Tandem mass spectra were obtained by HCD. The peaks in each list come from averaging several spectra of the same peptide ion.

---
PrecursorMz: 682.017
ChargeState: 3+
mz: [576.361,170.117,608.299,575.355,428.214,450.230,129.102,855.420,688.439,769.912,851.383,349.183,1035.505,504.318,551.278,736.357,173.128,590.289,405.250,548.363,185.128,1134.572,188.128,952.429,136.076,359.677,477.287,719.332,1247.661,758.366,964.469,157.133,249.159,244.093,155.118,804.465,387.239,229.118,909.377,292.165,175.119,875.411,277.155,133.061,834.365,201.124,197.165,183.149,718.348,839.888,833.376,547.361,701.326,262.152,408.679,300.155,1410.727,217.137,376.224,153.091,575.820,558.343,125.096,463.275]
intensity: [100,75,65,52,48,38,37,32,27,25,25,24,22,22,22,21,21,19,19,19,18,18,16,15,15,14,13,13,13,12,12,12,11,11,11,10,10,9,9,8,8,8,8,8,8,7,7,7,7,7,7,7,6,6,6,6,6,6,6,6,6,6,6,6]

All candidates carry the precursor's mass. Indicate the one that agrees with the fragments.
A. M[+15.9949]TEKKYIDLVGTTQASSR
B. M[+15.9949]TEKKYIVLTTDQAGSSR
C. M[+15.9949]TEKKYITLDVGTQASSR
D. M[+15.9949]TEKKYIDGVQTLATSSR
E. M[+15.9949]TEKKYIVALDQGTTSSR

Answer: E

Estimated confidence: secure, 99%
Matched peaks:
mz,ion
608.299,y6
428.214,ALDQ internal
450.230,y4
769.912,y14^2
851.383,y8
349.183,y3
1035.505,y10
504.318,KYIV internal
551.278,y5
736.357,y7
590.289,y6-H2O
405.250,KYI internal
1134.572,y11
136.076,imm(Y)
359.677,y7-H2O^2
719.332,y7-NH3
1247.661,y12
964.469,y9
175.119,y1
834.365,y8-NH3
718.348,y7-H2O
833.376,y8-H2O
262.152,y2
300.155,ALD internal
1410.727,y13
376.224,YIV internal